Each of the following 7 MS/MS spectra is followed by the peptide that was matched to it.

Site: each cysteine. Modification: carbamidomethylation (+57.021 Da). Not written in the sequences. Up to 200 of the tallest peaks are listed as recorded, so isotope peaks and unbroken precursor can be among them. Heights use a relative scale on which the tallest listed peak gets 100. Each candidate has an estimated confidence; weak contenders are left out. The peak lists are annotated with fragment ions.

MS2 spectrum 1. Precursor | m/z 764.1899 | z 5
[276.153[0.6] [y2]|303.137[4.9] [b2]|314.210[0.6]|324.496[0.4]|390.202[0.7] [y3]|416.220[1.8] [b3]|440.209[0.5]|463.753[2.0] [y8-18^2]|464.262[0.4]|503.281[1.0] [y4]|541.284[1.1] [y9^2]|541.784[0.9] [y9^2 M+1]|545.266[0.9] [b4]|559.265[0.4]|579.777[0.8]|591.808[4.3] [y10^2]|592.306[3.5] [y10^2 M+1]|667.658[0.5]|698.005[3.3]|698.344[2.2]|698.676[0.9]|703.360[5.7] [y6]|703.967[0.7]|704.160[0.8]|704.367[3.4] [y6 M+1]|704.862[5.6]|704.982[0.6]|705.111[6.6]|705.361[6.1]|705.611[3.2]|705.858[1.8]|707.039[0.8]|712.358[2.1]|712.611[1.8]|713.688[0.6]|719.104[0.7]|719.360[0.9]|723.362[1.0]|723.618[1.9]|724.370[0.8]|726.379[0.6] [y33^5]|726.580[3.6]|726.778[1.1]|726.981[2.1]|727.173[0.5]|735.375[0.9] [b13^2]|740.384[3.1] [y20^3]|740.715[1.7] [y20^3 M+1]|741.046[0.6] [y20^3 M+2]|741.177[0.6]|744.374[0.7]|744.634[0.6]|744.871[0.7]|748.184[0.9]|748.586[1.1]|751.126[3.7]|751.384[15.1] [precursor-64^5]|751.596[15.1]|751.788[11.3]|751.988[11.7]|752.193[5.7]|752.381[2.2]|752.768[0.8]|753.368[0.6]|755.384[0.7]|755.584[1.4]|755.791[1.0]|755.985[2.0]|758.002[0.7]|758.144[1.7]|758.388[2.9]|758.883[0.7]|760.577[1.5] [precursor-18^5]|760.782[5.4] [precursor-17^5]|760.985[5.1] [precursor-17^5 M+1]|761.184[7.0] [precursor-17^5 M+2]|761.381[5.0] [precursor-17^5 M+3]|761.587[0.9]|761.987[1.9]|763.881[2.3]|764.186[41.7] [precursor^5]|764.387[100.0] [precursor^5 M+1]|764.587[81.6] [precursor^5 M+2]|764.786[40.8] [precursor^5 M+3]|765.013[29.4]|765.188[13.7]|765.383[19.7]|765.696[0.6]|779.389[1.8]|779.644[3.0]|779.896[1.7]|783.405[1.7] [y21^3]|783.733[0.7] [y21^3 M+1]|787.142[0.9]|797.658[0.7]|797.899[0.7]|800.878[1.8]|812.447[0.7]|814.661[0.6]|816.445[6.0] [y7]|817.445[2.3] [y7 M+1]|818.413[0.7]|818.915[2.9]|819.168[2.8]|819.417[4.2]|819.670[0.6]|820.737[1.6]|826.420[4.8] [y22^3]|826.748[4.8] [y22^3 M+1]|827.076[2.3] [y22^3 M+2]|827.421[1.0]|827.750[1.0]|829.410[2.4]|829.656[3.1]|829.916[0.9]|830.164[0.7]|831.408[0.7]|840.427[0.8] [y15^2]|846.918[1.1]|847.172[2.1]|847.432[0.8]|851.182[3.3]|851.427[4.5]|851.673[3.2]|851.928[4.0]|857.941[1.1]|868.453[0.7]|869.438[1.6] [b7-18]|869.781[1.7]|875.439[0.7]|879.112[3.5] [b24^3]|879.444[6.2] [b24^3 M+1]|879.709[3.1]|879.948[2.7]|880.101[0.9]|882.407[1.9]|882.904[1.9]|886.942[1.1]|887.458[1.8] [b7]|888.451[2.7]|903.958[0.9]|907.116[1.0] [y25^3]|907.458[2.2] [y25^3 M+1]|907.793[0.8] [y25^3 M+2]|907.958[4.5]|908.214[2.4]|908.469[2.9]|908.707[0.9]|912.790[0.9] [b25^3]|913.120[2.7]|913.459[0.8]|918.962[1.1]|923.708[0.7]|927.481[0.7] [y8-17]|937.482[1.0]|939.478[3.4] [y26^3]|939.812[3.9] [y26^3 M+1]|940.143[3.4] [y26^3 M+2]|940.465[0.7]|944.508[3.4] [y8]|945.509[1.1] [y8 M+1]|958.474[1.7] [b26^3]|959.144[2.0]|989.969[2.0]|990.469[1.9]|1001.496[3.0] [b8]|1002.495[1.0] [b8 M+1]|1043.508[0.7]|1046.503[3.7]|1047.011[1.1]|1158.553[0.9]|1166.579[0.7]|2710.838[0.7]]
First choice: [+42.0106]-M[+15.9949]LLEKDVNPGGKEETPGQRPAVTETHQLAELNEK
Assignment confidence: 90%
Precursor error: +3.4 ppm

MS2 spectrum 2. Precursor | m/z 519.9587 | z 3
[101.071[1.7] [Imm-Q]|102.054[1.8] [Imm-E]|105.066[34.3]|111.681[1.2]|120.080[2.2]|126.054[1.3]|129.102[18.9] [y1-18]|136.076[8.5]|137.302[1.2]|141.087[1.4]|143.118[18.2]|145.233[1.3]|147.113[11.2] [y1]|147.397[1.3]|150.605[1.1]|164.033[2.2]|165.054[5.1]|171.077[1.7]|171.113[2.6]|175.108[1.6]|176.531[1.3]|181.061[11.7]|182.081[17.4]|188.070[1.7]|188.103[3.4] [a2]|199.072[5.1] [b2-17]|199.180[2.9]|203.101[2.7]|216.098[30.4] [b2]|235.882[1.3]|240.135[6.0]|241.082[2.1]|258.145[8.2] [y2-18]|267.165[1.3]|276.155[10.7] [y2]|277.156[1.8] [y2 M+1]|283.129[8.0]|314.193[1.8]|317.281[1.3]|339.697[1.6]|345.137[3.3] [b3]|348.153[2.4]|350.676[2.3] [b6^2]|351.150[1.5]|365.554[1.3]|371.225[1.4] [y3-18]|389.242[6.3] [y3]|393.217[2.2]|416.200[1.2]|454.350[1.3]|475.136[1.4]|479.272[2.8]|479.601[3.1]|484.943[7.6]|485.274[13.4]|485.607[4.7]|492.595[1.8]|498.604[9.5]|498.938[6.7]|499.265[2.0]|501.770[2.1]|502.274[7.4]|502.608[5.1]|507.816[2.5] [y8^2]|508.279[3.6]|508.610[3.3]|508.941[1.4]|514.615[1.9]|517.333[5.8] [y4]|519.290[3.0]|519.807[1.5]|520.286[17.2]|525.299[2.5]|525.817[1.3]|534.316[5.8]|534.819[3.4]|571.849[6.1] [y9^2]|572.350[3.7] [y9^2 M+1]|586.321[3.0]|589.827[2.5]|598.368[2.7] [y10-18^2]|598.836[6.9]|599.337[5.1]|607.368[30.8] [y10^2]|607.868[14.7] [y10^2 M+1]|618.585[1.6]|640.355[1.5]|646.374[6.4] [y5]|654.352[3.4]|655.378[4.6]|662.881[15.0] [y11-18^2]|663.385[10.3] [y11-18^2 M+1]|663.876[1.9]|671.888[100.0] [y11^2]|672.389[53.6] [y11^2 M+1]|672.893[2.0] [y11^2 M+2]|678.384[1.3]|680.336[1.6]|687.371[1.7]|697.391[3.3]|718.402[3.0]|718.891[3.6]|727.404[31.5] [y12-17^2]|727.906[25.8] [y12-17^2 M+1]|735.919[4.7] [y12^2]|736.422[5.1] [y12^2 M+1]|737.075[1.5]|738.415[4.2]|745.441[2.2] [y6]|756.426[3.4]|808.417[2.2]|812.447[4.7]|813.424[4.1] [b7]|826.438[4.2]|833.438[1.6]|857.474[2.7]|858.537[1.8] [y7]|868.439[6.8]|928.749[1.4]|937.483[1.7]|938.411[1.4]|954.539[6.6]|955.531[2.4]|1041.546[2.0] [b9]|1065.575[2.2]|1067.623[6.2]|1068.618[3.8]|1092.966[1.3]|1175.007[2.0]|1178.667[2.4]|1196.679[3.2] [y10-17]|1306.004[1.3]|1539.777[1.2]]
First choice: SQEAQRIVEKLEK
Assignment confidence: 99%
Precursor error: +1.3 ppm

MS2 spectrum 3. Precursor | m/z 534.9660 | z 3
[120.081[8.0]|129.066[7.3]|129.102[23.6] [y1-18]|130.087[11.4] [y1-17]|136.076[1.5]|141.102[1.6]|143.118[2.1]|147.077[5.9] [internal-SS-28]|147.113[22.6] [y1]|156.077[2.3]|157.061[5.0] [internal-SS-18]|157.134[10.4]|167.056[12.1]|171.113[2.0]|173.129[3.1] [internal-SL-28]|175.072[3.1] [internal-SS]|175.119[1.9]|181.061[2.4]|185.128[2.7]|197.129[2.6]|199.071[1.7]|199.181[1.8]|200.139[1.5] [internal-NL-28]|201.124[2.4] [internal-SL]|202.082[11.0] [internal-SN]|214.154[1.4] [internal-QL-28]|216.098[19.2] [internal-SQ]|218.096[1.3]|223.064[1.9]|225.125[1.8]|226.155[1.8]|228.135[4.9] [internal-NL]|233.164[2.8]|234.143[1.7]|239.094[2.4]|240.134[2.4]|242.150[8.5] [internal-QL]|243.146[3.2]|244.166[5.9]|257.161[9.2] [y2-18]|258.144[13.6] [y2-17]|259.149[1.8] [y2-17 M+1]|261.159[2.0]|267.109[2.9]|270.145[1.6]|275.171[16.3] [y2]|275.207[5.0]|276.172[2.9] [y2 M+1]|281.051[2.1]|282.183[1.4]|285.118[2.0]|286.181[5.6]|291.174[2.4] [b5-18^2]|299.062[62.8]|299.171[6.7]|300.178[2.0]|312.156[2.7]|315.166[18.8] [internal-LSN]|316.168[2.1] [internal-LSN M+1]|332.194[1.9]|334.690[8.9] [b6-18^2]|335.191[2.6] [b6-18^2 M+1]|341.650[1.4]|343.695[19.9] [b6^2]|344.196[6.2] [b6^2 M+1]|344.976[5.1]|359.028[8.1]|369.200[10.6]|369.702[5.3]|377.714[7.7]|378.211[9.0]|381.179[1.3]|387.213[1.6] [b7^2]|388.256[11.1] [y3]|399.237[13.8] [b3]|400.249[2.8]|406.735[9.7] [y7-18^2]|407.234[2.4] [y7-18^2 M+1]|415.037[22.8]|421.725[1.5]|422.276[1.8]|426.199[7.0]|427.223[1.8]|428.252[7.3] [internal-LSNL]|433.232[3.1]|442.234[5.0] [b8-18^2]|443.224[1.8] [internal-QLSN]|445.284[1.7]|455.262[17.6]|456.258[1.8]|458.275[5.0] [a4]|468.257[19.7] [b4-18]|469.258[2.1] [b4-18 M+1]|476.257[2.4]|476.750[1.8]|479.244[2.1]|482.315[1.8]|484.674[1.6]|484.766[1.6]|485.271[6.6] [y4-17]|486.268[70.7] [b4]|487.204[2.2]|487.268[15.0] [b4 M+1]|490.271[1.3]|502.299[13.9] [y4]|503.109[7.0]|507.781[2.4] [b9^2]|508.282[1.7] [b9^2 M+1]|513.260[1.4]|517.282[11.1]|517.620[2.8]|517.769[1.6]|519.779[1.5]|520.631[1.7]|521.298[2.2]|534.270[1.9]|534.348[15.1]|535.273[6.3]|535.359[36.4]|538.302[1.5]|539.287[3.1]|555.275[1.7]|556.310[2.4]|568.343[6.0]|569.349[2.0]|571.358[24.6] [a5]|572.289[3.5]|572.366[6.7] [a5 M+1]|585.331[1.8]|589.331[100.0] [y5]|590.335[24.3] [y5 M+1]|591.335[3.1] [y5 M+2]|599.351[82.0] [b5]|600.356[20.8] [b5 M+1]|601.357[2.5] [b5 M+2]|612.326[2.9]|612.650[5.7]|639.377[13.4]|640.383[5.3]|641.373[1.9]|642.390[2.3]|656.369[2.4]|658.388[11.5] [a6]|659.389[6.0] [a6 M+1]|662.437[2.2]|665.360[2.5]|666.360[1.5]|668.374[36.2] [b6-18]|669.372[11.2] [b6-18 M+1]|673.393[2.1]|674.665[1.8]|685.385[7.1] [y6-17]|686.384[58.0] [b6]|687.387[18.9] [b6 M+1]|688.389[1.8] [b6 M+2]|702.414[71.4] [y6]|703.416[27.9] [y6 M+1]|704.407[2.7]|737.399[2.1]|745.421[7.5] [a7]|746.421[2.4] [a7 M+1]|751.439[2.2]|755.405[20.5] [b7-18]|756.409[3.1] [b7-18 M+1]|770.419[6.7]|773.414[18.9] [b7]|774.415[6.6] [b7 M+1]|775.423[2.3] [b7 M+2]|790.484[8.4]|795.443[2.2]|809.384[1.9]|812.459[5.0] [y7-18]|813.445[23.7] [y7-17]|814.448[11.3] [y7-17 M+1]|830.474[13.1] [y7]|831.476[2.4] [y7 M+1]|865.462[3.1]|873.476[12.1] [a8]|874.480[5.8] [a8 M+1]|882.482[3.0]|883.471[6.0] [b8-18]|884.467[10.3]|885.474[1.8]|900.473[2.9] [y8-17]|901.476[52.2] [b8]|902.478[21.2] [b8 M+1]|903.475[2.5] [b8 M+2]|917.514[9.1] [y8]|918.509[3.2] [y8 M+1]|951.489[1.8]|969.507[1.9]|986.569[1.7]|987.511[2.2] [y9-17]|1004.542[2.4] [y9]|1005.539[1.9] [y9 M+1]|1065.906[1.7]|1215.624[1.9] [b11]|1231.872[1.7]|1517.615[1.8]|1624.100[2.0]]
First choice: RIESLSSQLSNLQK
Assignment confidence: 99%
Precursor error: +1.5 ppm

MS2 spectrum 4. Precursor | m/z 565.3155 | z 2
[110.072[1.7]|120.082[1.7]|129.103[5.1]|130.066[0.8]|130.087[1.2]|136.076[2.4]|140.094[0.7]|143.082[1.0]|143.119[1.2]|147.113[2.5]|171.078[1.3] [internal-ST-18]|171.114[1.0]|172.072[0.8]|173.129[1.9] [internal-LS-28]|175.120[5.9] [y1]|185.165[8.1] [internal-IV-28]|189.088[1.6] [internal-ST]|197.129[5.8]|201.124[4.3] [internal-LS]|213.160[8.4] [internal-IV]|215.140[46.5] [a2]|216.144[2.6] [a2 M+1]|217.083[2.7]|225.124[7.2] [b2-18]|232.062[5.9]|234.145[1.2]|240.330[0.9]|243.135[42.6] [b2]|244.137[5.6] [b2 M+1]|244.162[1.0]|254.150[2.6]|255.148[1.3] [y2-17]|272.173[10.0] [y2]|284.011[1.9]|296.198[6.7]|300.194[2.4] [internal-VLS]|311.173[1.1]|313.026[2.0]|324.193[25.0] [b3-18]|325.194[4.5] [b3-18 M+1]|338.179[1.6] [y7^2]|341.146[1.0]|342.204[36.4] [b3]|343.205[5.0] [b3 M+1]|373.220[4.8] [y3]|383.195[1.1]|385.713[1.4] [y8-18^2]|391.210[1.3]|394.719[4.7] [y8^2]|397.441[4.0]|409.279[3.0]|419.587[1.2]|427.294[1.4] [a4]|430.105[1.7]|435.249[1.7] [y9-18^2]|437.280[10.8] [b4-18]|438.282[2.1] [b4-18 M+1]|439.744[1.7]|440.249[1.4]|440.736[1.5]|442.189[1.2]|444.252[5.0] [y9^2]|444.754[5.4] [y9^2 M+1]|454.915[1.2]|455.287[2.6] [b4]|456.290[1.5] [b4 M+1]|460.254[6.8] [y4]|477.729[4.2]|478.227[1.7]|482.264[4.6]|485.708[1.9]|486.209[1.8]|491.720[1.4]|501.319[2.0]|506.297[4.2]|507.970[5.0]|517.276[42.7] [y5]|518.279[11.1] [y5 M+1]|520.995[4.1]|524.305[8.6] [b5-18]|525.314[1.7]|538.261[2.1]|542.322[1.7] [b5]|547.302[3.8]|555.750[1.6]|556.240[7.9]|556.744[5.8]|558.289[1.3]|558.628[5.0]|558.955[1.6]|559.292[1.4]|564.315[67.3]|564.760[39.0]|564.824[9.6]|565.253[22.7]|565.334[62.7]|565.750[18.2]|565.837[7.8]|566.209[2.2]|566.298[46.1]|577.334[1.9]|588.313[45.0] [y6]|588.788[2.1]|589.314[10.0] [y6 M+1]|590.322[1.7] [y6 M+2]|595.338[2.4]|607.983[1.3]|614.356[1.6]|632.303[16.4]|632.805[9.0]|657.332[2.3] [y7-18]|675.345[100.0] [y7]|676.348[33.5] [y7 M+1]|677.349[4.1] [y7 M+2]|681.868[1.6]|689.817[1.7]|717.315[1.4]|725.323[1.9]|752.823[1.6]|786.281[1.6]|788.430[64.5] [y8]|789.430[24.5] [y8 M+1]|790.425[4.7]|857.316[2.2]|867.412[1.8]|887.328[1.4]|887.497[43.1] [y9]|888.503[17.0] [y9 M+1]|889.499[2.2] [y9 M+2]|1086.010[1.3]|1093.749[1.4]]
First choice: EIVLSAGSTPR
Assignment confidence: 99%
Precursor error: +2.3 ppm

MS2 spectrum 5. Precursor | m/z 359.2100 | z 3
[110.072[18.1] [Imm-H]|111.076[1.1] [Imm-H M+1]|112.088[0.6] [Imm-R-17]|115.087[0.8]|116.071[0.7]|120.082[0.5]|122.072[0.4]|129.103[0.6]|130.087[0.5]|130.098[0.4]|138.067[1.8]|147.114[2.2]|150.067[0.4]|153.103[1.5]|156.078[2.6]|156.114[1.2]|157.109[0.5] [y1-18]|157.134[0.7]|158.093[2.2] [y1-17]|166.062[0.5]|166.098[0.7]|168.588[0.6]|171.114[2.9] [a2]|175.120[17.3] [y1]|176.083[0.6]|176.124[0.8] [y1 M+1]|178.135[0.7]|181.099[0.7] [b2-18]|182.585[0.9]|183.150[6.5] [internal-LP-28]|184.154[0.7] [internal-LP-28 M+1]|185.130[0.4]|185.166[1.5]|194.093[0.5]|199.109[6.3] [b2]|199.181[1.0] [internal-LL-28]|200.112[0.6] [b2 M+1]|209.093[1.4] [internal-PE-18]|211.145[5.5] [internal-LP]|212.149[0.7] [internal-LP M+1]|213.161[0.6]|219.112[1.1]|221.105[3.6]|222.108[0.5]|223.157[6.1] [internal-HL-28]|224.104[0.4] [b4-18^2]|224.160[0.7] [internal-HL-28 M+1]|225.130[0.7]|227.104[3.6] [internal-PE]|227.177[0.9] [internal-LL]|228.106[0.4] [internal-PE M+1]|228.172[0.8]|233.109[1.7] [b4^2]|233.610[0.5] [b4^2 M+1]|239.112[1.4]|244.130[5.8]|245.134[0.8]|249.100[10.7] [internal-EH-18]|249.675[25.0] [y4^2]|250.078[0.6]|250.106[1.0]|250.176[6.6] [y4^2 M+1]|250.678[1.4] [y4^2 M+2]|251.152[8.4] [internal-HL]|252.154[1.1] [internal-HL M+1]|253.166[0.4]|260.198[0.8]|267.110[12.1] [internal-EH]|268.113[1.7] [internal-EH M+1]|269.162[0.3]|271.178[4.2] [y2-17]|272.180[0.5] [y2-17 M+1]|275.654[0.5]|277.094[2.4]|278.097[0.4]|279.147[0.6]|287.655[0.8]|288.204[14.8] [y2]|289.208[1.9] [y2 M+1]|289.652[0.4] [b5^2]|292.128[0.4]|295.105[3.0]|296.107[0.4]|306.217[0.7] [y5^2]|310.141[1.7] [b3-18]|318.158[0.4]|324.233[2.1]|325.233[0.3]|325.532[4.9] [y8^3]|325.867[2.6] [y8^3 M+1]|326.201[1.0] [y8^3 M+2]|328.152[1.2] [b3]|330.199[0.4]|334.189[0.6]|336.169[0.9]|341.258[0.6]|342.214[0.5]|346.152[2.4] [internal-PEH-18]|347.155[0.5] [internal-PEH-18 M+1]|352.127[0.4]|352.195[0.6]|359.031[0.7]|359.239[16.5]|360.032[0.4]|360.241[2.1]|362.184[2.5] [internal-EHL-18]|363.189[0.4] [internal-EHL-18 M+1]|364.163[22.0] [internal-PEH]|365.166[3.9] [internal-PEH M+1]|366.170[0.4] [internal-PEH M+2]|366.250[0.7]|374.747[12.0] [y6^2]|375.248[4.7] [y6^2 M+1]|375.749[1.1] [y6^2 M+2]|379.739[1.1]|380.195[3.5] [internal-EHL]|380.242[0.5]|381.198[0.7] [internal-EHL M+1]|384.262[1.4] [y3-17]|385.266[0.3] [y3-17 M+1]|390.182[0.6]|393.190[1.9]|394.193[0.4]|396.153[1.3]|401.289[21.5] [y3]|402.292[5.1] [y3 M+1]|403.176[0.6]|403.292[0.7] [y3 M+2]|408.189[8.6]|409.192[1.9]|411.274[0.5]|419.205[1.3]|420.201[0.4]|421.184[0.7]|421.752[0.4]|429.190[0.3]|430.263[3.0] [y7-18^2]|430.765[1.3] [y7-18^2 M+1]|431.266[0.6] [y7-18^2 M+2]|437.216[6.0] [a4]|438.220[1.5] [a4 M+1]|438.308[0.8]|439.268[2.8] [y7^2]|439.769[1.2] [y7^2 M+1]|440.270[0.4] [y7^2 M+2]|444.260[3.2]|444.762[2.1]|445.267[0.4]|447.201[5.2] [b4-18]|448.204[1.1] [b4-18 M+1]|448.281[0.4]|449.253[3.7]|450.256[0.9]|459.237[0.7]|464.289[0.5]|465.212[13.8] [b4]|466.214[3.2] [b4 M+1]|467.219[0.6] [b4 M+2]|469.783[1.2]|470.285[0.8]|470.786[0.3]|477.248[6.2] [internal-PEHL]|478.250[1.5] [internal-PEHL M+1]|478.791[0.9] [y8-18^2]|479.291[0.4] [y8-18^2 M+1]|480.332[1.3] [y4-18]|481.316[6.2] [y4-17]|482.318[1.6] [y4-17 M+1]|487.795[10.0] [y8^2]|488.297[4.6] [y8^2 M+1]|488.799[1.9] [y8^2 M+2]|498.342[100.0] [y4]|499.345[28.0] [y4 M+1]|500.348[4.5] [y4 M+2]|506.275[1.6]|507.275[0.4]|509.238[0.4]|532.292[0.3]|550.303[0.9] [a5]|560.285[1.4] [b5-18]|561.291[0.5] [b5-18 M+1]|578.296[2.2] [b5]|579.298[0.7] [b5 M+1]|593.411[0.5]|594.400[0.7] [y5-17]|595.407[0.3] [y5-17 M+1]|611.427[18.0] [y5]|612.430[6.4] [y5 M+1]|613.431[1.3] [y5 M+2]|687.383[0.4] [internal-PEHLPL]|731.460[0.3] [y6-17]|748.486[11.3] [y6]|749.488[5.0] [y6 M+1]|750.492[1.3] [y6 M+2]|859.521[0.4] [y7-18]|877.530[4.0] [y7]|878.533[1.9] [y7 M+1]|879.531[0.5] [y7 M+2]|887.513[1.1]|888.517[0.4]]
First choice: TPEHLPLLR
Assignment confidence: 90%
Precursor error: -9.7 ppm

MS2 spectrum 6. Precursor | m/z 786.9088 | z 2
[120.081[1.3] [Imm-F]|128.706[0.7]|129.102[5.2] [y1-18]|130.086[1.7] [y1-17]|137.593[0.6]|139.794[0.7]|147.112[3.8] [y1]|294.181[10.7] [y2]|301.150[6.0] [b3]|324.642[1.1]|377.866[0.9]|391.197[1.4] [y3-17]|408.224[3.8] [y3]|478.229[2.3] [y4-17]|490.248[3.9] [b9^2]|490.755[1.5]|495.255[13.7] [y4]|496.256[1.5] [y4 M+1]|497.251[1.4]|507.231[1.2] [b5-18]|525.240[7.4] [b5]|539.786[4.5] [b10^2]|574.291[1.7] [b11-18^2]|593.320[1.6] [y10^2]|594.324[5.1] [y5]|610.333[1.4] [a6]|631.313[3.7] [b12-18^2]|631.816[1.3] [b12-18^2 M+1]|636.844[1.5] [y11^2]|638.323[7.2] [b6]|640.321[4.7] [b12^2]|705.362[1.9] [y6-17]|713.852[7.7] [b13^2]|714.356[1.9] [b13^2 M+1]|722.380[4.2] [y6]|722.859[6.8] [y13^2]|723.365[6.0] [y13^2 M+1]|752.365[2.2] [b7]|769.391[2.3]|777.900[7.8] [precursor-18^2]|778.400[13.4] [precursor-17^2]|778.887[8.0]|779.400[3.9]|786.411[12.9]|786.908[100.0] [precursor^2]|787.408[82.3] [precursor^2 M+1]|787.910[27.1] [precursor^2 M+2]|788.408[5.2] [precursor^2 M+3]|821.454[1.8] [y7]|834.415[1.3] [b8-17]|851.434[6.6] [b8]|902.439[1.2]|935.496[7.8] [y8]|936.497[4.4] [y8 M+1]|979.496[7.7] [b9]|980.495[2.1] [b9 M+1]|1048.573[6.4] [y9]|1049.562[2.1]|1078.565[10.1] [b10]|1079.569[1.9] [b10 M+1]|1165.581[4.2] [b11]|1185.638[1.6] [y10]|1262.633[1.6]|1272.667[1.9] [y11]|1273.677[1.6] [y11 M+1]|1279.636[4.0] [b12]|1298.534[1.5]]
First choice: KGDSHLNVQVSNFK
Assignment confidence: 99%
Precursor error: -1.6 ppm

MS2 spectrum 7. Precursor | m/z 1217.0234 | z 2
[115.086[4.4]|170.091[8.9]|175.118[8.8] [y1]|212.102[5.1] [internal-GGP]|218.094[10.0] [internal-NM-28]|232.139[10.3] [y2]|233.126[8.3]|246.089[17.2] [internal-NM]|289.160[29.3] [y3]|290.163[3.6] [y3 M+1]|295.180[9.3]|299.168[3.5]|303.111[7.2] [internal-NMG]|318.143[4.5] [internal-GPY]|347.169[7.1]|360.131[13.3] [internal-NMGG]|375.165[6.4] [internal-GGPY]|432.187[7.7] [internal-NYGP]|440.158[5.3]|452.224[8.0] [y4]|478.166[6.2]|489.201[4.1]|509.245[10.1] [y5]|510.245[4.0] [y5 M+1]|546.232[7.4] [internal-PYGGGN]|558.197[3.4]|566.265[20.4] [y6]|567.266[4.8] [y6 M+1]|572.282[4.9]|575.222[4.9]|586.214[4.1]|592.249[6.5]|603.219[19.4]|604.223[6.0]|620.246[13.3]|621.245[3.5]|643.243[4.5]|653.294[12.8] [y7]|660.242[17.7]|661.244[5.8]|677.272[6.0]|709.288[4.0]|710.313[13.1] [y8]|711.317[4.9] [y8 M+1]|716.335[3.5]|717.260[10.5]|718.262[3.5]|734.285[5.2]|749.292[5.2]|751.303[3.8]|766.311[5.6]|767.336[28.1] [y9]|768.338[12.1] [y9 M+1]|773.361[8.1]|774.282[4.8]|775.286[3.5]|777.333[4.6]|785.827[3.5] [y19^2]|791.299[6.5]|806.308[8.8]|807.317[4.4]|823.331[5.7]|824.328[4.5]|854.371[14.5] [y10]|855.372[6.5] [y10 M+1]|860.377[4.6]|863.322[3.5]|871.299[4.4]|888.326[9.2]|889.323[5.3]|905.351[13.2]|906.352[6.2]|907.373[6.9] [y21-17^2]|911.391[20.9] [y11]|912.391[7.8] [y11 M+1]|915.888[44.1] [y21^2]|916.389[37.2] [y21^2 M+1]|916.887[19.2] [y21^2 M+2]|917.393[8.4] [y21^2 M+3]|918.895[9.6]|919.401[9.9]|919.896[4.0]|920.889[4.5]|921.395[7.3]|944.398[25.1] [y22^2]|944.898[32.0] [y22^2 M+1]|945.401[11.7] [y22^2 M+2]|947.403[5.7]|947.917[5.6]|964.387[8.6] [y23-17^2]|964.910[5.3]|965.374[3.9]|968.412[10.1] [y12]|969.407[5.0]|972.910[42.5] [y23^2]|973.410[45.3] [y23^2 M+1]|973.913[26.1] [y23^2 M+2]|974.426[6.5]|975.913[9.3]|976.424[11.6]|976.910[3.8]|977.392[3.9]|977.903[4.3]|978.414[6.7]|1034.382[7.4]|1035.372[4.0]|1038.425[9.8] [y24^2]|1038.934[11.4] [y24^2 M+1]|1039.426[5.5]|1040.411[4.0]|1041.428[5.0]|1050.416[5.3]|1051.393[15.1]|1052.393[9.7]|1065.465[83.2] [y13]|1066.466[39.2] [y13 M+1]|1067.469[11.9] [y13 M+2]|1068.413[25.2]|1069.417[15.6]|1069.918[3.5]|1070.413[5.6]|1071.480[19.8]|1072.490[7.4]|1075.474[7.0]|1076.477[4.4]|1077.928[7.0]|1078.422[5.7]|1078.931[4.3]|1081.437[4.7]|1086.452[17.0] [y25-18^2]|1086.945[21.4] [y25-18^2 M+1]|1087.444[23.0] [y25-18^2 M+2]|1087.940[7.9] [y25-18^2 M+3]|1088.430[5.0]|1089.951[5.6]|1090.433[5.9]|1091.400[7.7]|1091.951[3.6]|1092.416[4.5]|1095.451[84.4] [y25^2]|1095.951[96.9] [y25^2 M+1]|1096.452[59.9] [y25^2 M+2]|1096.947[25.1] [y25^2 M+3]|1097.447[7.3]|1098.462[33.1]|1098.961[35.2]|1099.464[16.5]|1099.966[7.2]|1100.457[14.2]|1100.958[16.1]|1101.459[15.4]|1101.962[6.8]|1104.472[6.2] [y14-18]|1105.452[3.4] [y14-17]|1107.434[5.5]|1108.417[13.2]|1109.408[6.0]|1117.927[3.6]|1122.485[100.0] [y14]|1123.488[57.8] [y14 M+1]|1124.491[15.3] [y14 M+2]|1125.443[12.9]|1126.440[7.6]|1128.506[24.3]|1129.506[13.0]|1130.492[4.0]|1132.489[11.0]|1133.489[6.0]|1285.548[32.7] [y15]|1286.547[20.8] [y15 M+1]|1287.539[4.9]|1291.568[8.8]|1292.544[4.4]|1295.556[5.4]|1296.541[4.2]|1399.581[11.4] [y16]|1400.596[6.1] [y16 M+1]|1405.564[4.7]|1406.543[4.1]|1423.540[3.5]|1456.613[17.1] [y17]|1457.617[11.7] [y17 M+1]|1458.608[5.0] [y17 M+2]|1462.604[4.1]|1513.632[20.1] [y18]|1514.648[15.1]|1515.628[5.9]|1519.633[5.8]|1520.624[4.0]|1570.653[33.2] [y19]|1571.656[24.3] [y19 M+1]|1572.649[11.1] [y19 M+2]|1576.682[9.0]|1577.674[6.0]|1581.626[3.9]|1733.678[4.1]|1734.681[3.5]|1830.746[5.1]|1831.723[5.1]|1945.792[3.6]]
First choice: SRNMGGPYGGGNYGPGGSGGSGGYGGR
Assignment confidence: 99%
Precursor error: +0.4 ppm

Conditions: Sample origin: Homo sapiens. Peptides were fragmented with HCD.